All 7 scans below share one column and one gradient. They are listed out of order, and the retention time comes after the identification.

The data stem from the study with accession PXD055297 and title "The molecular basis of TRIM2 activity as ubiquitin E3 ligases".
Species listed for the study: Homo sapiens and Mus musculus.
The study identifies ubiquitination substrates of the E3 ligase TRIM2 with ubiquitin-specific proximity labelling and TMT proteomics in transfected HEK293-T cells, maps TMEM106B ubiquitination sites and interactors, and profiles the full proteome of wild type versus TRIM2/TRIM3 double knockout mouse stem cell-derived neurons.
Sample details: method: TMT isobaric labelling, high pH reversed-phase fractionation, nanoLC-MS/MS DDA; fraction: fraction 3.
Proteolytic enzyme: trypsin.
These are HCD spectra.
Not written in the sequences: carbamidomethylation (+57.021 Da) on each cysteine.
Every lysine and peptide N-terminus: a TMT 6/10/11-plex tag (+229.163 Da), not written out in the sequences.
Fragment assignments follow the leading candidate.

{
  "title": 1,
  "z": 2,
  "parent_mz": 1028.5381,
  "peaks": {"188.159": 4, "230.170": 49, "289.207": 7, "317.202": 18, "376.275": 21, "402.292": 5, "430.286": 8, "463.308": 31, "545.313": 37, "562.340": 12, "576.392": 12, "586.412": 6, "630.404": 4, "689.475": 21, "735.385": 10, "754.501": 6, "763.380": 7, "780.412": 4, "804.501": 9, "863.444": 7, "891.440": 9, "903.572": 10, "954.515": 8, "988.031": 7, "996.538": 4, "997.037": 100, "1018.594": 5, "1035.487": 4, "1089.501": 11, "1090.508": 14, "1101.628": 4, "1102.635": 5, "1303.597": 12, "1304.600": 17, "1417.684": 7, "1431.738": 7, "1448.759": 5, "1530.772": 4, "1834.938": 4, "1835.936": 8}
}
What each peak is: 376.28 (y1), 463.31 (y2), 576.39 (y3), 689.48 (y4), 804.50 (y5), 903.57 (y6), 1018.59 (y7), 317.20 (b1), 430.29 (b2), 545.31 (b3), 763.38 (b4), 891.44 (b5), 1101.63 (y8-CH4SO), 1089.50 (b7-CH4SO), 1303.60 (b9-CH4SO), 289.21 (a1), 402.29 (a2), 735.39 (a4), 863.44 (a5), 996.54 (prec-CH4SO++), 230.17 (tag ion), 1090.51 (b7-CH4SO isotope), 1304.60 (b9-CH4SO isotope)
Possible sequences:
1. SLDW(diox)QM(ox)DVDLLSK, 0.90
Elution time: 79.6 minutes

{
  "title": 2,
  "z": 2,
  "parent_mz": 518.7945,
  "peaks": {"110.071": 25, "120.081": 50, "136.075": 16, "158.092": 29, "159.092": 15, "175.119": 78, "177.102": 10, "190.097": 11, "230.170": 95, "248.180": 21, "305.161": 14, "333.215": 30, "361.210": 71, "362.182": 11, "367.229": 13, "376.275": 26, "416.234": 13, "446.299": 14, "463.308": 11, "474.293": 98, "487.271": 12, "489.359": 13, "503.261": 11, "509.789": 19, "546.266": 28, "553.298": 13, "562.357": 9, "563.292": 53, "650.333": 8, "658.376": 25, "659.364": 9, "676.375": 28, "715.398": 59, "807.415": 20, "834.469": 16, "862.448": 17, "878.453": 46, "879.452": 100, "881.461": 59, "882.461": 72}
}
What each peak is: 175.12 (y1), 563.29 (y5), 676.38 (y6), 361.21 (b1), 474.29 (b2), 658.38 (b4), 715.40 (b5), 158.09 (y1-NH3), 305.16 (y2-NH3), 362.18 (y3-NH3), 546.27 (y5-NH3), 333.22 (a1), 446.30 (a2), 509.79 (prec-H2O++), 120.08 (Imm-F), 230.17 (tag ion)
Possible sequences:
1. MLPSGFR, 0.98
Elution time: 53.8 minutes

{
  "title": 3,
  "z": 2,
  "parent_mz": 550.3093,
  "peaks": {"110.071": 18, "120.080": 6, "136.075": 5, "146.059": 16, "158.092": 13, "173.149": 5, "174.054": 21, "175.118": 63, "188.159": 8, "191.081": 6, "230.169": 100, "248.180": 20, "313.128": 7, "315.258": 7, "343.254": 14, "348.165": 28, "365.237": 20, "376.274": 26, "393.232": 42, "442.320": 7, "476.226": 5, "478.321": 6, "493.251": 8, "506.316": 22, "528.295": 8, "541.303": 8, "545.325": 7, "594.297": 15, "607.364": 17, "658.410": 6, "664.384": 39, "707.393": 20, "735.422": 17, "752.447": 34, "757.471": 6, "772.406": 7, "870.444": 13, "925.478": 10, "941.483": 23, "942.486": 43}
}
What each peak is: 175.12 (y1), 493.25 (y4), 594.30 (y5), 393.23 (b1), 506.32 (b2), 607.36 (b3), 664.38 (b4), 735.42 (b5), 158.09 (y1-NH3), 348.17 (y2-NH3), 476.23 (y4-NH3), 365.24 (a1), 478.32 (a2), 541.30 (prec-H2O++), 136.08 (Imm-Y), 230.17 (tag ion)
Possible sequences:
1. YLTGAW(kyn)R, 0.90
Elution time: 50.5 minutes

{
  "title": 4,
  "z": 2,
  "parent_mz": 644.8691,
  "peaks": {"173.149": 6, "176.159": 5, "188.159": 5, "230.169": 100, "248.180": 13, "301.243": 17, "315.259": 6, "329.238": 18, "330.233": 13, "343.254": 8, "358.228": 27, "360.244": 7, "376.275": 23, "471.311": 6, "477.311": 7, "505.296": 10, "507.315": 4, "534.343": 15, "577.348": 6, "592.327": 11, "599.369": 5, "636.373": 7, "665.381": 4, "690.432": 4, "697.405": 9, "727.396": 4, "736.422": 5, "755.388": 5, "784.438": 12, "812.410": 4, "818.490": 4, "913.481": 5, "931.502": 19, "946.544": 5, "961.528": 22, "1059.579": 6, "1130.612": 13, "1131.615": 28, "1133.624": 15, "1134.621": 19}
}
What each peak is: 376.28 (y1), 534.34 (y3), 697.41 (y4), 784.44 (y5), 931.50 (y6), 358.23 (b1), 505.30 (b2), 592.33 (b3), 755.39 (b4), 812.41 (b5), 330.23 (a1), 727.40 (a4), 230.17 (tag ion)
Possible sequences:
1. QFSYGTK, 0.99
Elution time: 39.2 minutes

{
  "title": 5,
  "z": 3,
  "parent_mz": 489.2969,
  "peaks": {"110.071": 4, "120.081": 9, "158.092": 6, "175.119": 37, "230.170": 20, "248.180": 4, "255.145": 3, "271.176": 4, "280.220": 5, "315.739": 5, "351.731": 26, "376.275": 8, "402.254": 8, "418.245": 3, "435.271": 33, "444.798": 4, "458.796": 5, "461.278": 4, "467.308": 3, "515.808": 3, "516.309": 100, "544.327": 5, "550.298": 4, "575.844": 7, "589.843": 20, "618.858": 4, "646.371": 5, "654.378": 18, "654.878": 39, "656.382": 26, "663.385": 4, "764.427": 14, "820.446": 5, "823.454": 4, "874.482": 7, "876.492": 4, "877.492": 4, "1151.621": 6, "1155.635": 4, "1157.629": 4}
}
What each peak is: 175.12 (y1), 435.27 (y3), 550.30 (y4), 663.39 (y5), 764.43 (y6), 351.73 (b2++), 402.25 (b3++), 458.80 (b4++), 516.31 (b5++), 589.84 (b6++), 158.09 (y1-NH3), 271.18 (y2-NH3), 418.25 (y3-NH3), 120.08 (Imm-F), 230.17 (tag ion)
Possible sequences:
1. KDTLDFIR, 0.99
Elution time: 56.7 minutes

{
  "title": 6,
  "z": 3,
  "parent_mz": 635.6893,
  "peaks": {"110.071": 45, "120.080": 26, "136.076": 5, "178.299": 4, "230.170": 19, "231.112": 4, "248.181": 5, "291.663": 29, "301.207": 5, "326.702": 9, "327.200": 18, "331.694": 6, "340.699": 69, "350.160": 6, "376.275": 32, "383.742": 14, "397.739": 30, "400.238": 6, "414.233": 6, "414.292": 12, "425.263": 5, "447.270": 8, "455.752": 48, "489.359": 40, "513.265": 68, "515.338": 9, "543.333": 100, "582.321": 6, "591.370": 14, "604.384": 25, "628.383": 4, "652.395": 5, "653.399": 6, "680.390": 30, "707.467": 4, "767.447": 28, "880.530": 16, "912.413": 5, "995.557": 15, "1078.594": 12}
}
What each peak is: 376.28 (y1), 489.36 (y2), 604.38 (y3), 767.45 (y4), 880.53 (y5), 995.56 (y6), 1078.59 (y7), 301.21 (b1), 414.29 (b2), 543.33 (b3), 680.39 (b4), 340.70 (b4++), 414.23 (b5++), 455.75 (b6++), 513.27 (b7++), 331.69 (b4-H2O++), 515.34 (a3), 652.40 (a4), 231.11 (int. FT(-h2o)), 110.07 (Imm-H), 120.08 (Imm-F), 136.08 (Imm-Y), 230.17 (tag ion)
Possible sequences:
1. ALEHFT(-h2o)DLYDIK, 0.85
Elution time: 84.1 minutes

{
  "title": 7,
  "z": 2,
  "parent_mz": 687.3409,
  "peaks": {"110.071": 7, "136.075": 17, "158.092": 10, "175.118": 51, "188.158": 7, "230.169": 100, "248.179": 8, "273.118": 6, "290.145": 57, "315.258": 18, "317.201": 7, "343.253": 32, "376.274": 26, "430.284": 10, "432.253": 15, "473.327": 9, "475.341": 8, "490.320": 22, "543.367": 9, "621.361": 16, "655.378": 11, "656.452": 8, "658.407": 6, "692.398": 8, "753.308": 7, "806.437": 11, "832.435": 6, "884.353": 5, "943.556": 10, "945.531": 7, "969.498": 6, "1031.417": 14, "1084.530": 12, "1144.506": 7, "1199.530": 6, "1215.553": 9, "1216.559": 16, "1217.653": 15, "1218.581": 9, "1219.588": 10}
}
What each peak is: 175.12 (y1), 290.15 (y2), 753.31 (y7), 884.35 (y8), 1031.42 (y9), 343.25 (b1), 490.32 (b2), 621.36 (b3), 692.40 (b4), 806.44 (b6), 969.50 (b7), 1084.53 (b8), 158.09 (y1-NH3), 273.12 (y2-NH3), 315.26 (a1), 136.08 (Imm-Y), 230.17 (tag ion)
Possible sequences:
1. LFMAGGYDDR, 0.99
Elution time: 60.9 minutes